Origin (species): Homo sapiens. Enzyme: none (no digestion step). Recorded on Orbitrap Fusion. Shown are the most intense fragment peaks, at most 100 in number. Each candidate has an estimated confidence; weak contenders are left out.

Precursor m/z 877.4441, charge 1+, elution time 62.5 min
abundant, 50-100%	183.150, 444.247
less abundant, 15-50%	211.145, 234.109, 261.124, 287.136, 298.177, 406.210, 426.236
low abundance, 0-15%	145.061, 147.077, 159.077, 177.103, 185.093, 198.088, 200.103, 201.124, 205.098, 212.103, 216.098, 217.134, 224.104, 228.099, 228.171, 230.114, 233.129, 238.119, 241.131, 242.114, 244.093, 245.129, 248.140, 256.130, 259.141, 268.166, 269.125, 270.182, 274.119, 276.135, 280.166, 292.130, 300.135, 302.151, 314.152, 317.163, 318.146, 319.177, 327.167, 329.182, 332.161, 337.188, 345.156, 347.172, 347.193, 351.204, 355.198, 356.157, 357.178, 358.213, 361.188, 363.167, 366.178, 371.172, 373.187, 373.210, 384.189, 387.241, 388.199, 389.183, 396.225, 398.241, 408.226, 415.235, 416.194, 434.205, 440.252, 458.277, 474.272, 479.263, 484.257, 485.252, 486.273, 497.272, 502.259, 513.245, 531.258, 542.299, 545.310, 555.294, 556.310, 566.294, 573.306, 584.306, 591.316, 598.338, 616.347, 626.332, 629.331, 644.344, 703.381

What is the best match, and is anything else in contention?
{"SAAGFPLSGA": "almost certain, 99%"}

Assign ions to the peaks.
y5 = 444.247 | internal PLS = 298.177 | y5-H2O = 426.236 | y3 = 234.109 | a5 = 406.210 | b4 = 287.136 | internal PLSG = 355.198 | b5 = 434.205 | b5-H2O = 416.194 | y4 = 347.193 | internal GFP = 302.151 | y6 = 591.316 | internal PLS-H2O = 280.166 | b3 = 230.114 | b2 = 159.077 | a7 = 616.347 | y4-H2O = 329.182 | y3-H2O = 216.098 | b6-H2O = 513.245 | internal AGF = 276.135 | b6 = 531.258 | a4 = 259.141 | internal FPL = 358.213 | y2 = 147.077 | b7-H2O = 626.332 | y6-H2O = 573.306 | internal AGFP = 373.187 | internal AAG = 200.103 | internal AAGF = 347.172 | internal GFPL = 415.235 | b7 = 644.344

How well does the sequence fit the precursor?
The error is +3.1 ppm relative to the theoretical m/z of 877.4414.

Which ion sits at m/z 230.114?
Peak at m/z 230.114, assigned b3: the first 3 residues (SAA), charge 1+.